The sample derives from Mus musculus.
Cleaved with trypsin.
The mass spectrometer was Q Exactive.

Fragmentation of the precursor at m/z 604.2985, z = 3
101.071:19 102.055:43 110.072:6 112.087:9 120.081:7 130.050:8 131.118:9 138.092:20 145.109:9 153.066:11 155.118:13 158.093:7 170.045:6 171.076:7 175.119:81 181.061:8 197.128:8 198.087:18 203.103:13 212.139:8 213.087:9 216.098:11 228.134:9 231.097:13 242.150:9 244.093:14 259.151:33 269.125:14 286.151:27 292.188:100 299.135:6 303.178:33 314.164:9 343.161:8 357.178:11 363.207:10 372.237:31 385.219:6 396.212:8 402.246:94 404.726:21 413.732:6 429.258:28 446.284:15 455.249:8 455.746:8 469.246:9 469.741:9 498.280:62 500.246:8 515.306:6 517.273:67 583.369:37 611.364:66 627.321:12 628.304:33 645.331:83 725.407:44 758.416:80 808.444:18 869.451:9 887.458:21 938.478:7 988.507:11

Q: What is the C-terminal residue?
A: R = arginine.

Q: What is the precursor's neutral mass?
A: Multiplying (m/z − 1.00728) by 3 gives a neutral mass of 1809.874 Da.

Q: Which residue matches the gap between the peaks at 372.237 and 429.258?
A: Difference 57.021, in line with glycine (G) (residue mass 57.021).

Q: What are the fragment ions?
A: {"101.07": "immonium Q", "102.06": "immonium E", "112.09": "immonium R-NH3", "145.11": "cleaved tag", "158.09": "y1-NH3", "175.12": "y1", "198.09": "internal NT-H2O", "203.10": "internal TE-CO", "213.09": "internal TE-H2O", "216.10": "internal NT", "228.13": "internal IN", "231.10": "internal TE", "242.15": "internal LQ", "244.09": "internal QD", "259.15": "b1", "286.15": "y2-NH3", "303.18": "y2", "314.16": "y5-H2O²⁺", "343.16": "internal QDV", "357.18": "internal LQD", "372.24": "b2", "385.22": "y3-NH3", "402.25": "y3", "429.26": "b3", "498.28": "b4-H3PO4", "500.25": "y4-NH3", "517.27": "y4", "611.36": "b5-H3PO4", "627.32": "y5-H2O", "628.30": "y5-NH3", "645.33": "y5", "725.41": "b6-H3PO4", "758.42": "y6", "869.45": "y7-H2O", "887.46": "y7", "988.51": "y8"}

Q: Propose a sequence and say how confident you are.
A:
#1 [iTRAQ4plex]-NLGS[Phospho]INTELQDVQR (0.99)

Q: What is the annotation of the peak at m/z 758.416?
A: m/z 758.416 = y6; the last 6 residues (LQDVQR), charge 1+.